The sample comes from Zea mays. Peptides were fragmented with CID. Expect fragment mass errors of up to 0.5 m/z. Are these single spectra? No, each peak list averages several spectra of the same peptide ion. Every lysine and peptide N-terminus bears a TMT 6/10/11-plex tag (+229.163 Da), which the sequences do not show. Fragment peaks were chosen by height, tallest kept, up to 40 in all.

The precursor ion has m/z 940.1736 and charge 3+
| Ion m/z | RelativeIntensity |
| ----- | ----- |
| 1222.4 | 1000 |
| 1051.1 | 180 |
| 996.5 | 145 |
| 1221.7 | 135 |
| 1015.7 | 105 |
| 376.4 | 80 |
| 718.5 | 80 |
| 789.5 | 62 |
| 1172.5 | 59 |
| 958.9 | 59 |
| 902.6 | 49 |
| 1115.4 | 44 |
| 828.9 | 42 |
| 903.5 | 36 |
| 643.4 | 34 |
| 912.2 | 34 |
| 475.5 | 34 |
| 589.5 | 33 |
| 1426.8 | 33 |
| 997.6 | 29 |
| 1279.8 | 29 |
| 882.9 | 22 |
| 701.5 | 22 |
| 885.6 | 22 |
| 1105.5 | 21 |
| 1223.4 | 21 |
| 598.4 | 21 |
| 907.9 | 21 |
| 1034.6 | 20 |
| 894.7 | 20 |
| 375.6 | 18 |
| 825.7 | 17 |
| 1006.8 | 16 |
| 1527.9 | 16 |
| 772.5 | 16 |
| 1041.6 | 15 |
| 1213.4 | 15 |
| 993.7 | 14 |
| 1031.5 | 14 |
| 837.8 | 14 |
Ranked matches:
1) TGPINLGNPGEFTM(+15.99)LELAENVK: firm, 99%
PTMs: oxidation on M14
Molecular formula: C119[13C]8H206N28[15N]2O39S
Calculated mass: 2817.4988 Da
Backbone bonds with an ion: 12 of 21
Residues whose order the peaks leave open: T1-I4, N5-N8, P9-E11, M14-L15
Fragment matches: 376.4 is y1 | 475.5 is y2 | 589.5 is y3 | 718.5 is y4 | 789.5 is y5 | 902.6 is y6 | 912.2 is y14++ | 598.4 is b4 | 996.5 is b8 | 1279.8 is b11 | 1426.8 is b12 | 1527.9 is b13 | 894.7 is b15++ | 1015.7 is b17++ | 1051.1 is b18++ | 1222.4 is b21++ | 701.5 is y4-NH3 | 903.5 is y6 iso1